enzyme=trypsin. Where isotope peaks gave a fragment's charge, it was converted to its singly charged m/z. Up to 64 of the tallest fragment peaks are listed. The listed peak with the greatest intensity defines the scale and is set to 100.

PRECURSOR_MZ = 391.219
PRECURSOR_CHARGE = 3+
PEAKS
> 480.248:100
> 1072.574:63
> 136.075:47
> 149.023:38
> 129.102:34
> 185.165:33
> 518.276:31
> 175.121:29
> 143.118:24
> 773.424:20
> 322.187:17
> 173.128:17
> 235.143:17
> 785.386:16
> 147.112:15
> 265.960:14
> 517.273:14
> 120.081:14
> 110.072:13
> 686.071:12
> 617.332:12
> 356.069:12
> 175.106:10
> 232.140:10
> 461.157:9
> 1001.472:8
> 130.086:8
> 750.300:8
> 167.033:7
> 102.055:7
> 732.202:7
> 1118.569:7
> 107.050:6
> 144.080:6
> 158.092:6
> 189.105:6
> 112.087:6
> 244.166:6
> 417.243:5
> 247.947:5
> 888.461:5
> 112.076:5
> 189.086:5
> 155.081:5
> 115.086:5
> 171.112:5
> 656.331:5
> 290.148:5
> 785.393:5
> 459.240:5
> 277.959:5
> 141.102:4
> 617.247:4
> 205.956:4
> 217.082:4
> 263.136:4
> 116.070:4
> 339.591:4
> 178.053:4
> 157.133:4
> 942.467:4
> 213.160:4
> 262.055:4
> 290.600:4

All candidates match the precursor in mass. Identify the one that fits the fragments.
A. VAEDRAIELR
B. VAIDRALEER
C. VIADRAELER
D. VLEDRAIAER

C, which is VIADRAELER. Totals of matched b and y ions: 4 for A, 6 for B, 8 for C and 4 for D.

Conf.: 99%
Labelled peaks: y8^2 = 480.25, y9 = 1072.57, a2 = 185.17, y1 = 175.12, y6 = 773.42, y5 = 617.33, immonium E = 102.06, y1-NH3 = 158.09, immonium R-NH3 = 112.09, y3 = 417.24, y7 = 888.46, y8-NH3 = 942.47, b2 = 213.16